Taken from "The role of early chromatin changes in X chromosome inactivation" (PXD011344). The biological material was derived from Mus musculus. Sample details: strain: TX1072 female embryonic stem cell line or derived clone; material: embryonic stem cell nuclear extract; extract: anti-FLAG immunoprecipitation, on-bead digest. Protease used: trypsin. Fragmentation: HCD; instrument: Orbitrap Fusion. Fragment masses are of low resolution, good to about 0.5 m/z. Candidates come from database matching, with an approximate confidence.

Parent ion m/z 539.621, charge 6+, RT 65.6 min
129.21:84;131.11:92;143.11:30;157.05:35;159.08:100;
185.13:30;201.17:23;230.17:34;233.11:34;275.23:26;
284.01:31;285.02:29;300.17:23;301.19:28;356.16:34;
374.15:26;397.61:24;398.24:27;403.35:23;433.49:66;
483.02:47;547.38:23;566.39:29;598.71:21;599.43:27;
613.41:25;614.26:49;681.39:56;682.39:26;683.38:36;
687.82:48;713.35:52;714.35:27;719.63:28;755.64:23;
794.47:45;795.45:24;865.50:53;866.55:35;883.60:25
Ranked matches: {"SAASGIPYHSEVPVSLKEAICEVALDYKKK": "confident, 99%"}
PTMs: none
Molecular formula: C145H234N36O45S
Theoretical neutral mass: 3231.6850 Da
Matched intensity: 56%
Cleavages seen: 13 of 29
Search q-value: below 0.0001
Protein match: Spectrin beta chain, non-erythrocytic 1 (Sptbn1, Q62261)
Position in protein: 2241-2270
Species: Mus musculus
Observed mass: 3231.682 Da
Identified fragments:
- a2, 131.11
- b2, 159.08
- b3, 230.17
- y2, 275.23
- b4-NH3, 300.17
- b5-H2O, 356.16
- b5, 374.15
- y6 2+, 398.24
- y3, 403.35
- y7 2+, 433.49
- y8 2+, 483.02
- y9 2+, 547.38
- y4, 566.39
- y16 3+, 613.41
- y5, 681.39
- y5 iso1, 682.39
- y13 2+, 755.64
- y6, 794.47
- y6 iso1, 795.45
- y7, 865.50
- y7 iso1, 866.55